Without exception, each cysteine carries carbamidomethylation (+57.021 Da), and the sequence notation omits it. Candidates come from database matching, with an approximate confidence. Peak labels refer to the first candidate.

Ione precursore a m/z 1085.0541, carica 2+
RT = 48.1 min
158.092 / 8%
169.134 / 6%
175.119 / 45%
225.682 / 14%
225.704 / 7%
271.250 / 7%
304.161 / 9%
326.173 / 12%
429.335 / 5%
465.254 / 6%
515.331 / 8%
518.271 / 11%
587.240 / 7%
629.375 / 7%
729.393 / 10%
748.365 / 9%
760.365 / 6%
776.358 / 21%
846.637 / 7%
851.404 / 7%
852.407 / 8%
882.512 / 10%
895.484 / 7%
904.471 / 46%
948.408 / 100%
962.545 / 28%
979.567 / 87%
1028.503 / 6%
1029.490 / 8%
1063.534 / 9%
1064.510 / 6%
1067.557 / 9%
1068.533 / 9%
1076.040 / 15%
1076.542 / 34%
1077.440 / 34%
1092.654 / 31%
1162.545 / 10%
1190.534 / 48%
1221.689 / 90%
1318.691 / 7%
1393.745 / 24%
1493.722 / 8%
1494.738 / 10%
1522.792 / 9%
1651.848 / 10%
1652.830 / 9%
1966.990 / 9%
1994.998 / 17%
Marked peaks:
- 175.119: y1
- 515.331: y4
- 629.375: y5
- 882.512: y8
- 979.567: y9
- 1092.654: y10
- 1221.689: y11
- 1393.745: y13
- 1522.792: y14
- 904.471: y16^2
- 518.271: b4
- 776.358: b6
- 948.408: b8
- 1077.440: b9
- 1190.534: b10
- 1994.998: b18
- 158.092: y1-NH3
- 962.545: y9-NH3
- 748.365: a6
- 1162.545: a10
- 1966.990: a18
- 1076.040: precursor-H2O^2
- 1076.542: precursor-NH3^2
Peptide call: VFDREEGDELPPGVNQLVR (99%)
Modified residues: none; Share of listed intensity explained: 77%; Cleavages seen: 11 of 18; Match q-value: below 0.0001; Species: Streptomyces peucetius; Observed mass: 2168.094 Da

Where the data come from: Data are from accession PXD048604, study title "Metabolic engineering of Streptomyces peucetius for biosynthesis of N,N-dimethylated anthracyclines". The sample comes from Streptomyces peucetius subsp. caesius. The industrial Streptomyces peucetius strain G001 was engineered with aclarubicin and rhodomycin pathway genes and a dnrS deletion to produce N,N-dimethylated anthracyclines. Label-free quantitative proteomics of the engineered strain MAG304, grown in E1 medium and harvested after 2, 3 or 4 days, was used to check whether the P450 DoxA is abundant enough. The protein sample was treated with trypsin for digestion. Tandem mass spectra were obtained on Q Exactive HF by means of HCD fragmentation.